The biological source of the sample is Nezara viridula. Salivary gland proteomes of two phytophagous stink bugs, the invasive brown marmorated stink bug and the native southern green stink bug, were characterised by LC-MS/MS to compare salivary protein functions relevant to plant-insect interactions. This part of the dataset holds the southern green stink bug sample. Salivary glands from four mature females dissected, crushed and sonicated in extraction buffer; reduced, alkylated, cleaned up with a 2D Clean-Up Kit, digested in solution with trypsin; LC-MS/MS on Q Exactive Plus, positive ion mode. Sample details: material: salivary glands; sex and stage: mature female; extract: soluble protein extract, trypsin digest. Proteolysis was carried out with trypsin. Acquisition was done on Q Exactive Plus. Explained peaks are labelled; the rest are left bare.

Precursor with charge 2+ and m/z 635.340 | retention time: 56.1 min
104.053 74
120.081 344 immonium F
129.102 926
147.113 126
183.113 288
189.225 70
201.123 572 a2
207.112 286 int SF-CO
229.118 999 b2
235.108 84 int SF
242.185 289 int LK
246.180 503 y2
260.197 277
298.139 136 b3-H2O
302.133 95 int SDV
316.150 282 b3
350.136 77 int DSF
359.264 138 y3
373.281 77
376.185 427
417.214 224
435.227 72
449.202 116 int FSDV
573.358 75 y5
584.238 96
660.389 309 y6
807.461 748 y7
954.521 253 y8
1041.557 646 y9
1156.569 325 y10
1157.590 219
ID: LDSFFSDVLKV
Conf.: 99%
PTMs: none; Elemental formula: C60H92N12O18; Monoisotopic mass: 1268.6653 Da; Intensity explained: 69%; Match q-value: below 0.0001; From protein: Thioredoxin domain-containing protein 17 (NEZAVI_LOCUS11998, A0A9P0HKY5); Residues: 119-129; Measured neutral mass: 1268.665 Da